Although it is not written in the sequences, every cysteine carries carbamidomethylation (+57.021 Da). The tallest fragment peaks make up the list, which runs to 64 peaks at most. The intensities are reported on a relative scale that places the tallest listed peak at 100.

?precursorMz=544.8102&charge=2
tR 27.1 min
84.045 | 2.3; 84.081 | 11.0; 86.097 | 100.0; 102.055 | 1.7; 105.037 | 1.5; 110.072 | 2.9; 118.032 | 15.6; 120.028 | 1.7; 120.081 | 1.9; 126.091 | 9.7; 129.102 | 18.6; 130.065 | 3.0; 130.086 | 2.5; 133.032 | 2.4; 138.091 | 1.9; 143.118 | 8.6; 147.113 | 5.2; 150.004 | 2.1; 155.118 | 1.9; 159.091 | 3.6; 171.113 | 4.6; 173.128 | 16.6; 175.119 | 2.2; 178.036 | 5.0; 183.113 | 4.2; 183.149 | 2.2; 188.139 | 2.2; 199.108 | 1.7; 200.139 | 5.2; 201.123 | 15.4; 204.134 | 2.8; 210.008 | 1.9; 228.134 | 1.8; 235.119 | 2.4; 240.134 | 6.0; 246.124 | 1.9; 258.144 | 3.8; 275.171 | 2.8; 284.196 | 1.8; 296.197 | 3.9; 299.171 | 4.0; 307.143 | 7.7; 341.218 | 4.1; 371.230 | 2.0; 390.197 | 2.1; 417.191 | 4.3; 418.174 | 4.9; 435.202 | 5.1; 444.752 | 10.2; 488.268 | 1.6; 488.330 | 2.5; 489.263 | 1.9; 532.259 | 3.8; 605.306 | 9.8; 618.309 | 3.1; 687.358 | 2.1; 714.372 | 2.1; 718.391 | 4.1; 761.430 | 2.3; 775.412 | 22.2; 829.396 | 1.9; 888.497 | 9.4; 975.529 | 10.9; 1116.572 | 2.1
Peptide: ISLGLK(+42.01)QCK
Confidence in the match: 0.45
Other possibilities: ISLGIK(+42.01)QCK, 0.45
Peak assignments for the first candidate: 86.10: imm(L/I), 775.41: y_6, 129.10: y_1-H2O, 173.13: a_2, 201.12: b_2, 84.08: imm(K-NH3), 975.53: y_8, 444.75: y_7^2, 605.31: y_4, 126.09: imm(K(ac)-NH3), 888.50: y_7, 143.12: imm(K(ac)), 307.14: y_2, 240.13: int. SLG-H2O, 147.11: y_1, 435.20: y_3, 418.17: y_3-NH3, 171.11: int. LG, 417.19: y_3-H2O, 183.11: b_2-H2O, 718.39: y_5, 341.22: int. GLK(+42.01), 299.17: int. K(+42.01)Q, 296.20: b_3-H2O, 258.14: int. SLG, 130.09: y_1-NH3, 84.05: imm(Q-NH3), 371.23: b_4, 284.20: int. LK(+42.01), 488.27: y_8^2

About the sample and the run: Protease for the digest: trypsin. Fragmentation was done with HCD.